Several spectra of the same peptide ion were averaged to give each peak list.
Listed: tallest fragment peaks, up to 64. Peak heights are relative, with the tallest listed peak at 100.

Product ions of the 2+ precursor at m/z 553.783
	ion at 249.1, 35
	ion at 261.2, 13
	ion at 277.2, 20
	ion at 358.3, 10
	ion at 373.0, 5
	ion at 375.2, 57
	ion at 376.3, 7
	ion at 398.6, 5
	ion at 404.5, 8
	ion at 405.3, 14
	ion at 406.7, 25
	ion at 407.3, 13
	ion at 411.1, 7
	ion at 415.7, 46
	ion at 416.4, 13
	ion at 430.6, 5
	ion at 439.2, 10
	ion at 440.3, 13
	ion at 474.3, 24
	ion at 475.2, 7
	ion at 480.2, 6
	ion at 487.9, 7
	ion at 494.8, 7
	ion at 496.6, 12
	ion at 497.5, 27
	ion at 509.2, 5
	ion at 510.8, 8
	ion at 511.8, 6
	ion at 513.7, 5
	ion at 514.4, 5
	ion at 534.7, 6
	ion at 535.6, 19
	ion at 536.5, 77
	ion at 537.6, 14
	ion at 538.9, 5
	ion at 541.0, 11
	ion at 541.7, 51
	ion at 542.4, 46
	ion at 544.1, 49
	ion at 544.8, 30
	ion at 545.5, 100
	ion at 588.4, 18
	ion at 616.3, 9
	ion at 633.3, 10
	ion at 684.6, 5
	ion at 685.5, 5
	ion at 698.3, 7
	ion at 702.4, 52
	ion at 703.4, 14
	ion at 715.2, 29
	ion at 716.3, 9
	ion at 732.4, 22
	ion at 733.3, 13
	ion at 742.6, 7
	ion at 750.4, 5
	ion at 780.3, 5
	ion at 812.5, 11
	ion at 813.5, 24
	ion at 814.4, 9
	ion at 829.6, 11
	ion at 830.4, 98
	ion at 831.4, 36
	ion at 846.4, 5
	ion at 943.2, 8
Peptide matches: {"LYQNNVNNK": "firm"}
Mods: none
Molecular formula: C47H75N15O16
Calculated mass: 1105.5516 Da
Bond coverage: 7 of 8
Matched peaks: 249.1 = a2, 261.2 = y2, 277.2 = b2, 358.3 = y3-NH3, 375.2 = y3, 376.3 = y3 isotope, 405.3 = b3, 415.7 = y7++, 474.3 = y4, 475.2 = y4 isotope, 497.5 = y8++, 588.4 = y5, 616.3 = b5-NH3, 633.3 = b5, 702.4 = y6, 703.4 = y6 isotope, 732.4 = b6, 733.3 = b6 isotope, 813.5 = y7-NH3, 814.4 = y7-NH3 isotope, 830.4 = y7, 831.4 = y7 isotope, 846.4 = b7

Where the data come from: Material from Plasmodium falciparum was analysed. Fragmentation: CID. Fragment m/z values are accurate only to about 0.5.